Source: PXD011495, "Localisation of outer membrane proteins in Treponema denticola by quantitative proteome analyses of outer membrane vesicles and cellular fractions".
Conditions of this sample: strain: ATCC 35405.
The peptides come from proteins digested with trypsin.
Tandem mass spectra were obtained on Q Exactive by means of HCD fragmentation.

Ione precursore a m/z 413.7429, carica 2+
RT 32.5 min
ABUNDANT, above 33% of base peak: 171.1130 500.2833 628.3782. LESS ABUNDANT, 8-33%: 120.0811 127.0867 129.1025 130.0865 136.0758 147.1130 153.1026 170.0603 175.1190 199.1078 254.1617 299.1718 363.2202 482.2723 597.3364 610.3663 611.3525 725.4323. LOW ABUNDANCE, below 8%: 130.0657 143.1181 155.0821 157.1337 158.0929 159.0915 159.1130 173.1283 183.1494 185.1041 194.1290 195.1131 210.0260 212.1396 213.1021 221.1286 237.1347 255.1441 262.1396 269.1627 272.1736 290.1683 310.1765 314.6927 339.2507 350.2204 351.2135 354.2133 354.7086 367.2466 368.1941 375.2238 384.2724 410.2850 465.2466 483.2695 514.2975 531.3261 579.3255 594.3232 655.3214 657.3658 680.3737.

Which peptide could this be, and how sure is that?
1) TPPRIDK (prob. 0.99)

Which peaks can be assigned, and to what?
m/z 129.1025: y1-18
m/z 130.0865: y1-17
m/z 147.1130: y1
m/z 171.1130: a2
m/z 195.1131: internal PP
m/z 199.1078: b2
m/z 254.1617: internal PR
m/z 262.1396: y2
m/z 314.6927: y5^2
m/z 351.2135: internal PPR
m/z 354.2133: y6-18^2
m/z 354.7086: y6-17^2
m/z 363.2202: y6^2
m/z 367.2466: internal PRI
m/z 375.2238: y3
m/z 482.2723: internal PRID
m/z 514.2975: y4-17
m/z 531.3261: y4
m/z 579.3255: internal PPRID
m/z 610.3663: y5-18
m/z 611.3525: y5-17
m/z 628.3782: y5
m/z 680.3737: b6
m/z 725.4323: y6